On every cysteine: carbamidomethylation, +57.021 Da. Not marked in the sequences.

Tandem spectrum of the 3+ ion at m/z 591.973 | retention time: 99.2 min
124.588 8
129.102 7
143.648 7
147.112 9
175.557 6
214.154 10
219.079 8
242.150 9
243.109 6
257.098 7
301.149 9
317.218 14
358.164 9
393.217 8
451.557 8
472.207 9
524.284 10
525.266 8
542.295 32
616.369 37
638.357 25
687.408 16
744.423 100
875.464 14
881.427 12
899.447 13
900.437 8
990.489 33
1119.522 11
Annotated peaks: 147.112 y1, 317.218 y3, 616.369 y6, 687.408 y7, 744.423 y8, 875.464 y9, 990.489 y10, 1119.522 y11, 242.150 b2, 542.295 b5, 899.447 b8, 129.102 y1-H2O, 524.284 b5-H2O, 525.266 b5-NH3, 638.357 b6-NH3, 881.427 b8-H2O, 214.154 a2, 301.149 SVN internal, 472.207 NIED internal
Interpretation: QISVNIEDMGADALGIK
Assignment confidence: almost certain, 99%
Modifications: none | Intensity explained: 83% | Backbone bonds with an ion: 10 of 16 | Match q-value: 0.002 | Protein match: Flagellin (hag, P02968) | Species: Bacillus subtilis | Measured neutral mass: 1772.897 Da | Termini: one end was not made by the enzyme | Order not fixed by the main ion series: Q1-I2, S3-N5, D12-L14, G15-I16

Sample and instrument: Organisms in this study: Escherichia coli and Bacillus subtilis subsp. subtilis 6051-HGW. Conditions of this sample: strain: ATCC 6051; material: cells; medium: Bacillus minimal medium with glucose; treatment: glucose-2-13C labeling; dose: 0% 13C2 glucose (natural abundance). Digestion of the proteins employed trypsin. MS2 spectra: HCD, acquired on Q Exactive Plus.